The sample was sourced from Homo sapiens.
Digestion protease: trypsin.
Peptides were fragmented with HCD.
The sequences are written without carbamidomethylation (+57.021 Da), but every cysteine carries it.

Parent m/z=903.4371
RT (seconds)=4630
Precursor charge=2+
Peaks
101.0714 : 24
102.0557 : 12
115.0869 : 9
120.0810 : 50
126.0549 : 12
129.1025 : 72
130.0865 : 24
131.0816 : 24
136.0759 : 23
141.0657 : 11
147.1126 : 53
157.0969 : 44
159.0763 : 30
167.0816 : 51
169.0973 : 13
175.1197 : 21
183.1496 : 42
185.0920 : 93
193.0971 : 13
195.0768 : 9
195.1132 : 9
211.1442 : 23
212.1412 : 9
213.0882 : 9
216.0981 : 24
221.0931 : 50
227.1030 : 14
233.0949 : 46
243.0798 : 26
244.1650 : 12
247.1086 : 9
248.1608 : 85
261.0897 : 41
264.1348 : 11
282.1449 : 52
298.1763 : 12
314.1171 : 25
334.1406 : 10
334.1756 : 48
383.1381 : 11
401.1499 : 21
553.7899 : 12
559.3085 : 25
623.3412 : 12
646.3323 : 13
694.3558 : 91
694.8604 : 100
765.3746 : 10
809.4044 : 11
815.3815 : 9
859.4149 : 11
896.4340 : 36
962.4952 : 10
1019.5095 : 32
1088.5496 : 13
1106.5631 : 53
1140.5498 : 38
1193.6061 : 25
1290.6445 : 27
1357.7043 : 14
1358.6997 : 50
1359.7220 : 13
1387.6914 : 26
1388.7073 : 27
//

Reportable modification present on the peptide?
None to report.

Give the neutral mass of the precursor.
A neutral mass of 1804.860 Da follows from (m/z − 1.00728) × 2.

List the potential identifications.
- EMASPPSPLSGEFLDTK (confidence 99%)

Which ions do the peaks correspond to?
- y(1), 147.1126
- y(2), 248.1608
- y(5), 623.3412
- y(7), 809.4044
- y(8), 896.4340
- y(10), 1106.5631
- y(10)^2, 553.7899
- y(11), 1193.6061
- y(12), 1290.6445
- y(13), 1387.6914
- y(13)^2, 694.3558
- b(2), 261.0897
- y(1)-H2O, 129.1025
- y(1)-NH3, 130.0865
- y(10)-H2O, 1088.5496
- b(2)-H2O, 243.0798
- b(3)-H2O, 314.1171
- b(4)-H2O, 401.1499
- a(1), 102.0557
- a(2), 233.0949
- SPP-H2O internal, 264.1348
- SPP internal, 282.1449
- SPL internal, 298.1763
- GEF internal, 334.1406
- Imm-F, 120.0810
- y(13)^2 M+1, 694.8604

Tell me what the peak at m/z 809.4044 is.
The ion y(7) gives the peak at m/z 809.4044; it corresponds to the last 7 residues (GEFLDTK), charge 1+.

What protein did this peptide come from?
Leukocyte immunoglobulin-like receptor subfamily B member 1 (LILRB1, Q8NHL6), residues 573 to 589 (other genes whose proteins hold it: 1).

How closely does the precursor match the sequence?
From the calculated m/z, 903.4349, an error of +2.4 ppm follows.

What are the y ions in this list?
y1, y2, y5, y7, y8, y10, y11, y12 and y13.